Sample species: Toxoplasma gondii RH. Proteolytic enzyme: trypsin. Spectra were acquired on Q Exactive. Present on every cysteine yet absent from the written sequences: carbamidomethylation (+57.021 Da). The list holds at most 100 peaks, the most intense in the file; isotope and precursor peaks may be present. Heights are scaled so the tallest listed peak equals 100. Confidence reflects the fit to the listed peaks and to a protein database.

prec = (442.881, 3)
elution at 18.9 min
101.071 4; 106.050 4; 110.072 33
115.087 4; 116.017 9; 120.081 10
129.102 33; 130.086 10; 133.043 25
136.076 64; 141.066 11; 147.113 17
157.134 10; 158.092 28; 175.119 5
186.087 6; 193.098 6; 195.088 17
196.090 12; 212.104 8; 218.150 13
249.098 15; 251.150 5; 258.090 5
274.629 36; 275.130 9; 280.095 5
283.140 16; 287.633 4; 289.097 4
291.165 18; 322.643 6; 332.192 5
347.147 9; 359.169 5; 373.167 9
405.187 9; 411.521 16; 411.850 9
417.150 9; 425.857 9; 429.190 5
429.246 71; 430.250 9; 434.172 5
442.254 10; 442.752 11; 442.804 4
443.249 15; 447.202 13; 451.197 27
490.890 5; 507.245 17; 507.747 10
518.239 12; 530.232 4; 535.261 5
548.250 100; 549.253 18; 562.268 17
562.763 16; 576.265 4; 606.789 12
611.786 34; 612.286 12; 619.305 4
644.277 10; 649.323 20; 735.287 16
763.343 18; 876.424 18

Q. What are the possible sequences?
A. NAQHLNTPCGSK
Reliability: 90%

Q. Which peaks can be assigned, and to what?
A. 101.071 [immonium Q], 110.072 [immonium H], 129.102 [y1-H2O], 130.086 [y1-NH3], 133.043 [immonium C(cam)], 147.113 [y1], 158.092 [a2], 186.087 [b2], 251.150 [int. HL], 258.090 [int. PC], 274.629 [y5++], 275.130 [y5++ 13C], 291.165 [y3], 373.167 [y7-H2O++], 434.172 [b4-NH3], 451.197 [b4], 507.245 [y9++], 507.747 [y9++ 13C], 530.232 [y5-H2O], 548.250 [y5], 549.253 [y5 13C], 562.268 [y10-H2O++], 562.763 [y10-NH3++], 606.789 [y11++], 763.343 [y7], 876.424 [b8]
Likely interfering peptide: KTCGACGYPNAK (3+, m/z 442.87): 218.150 [y2], 332.192 [y3], 429.246 [y4], 447.202 [b4], 518.239 [b5], 735.287 [b7]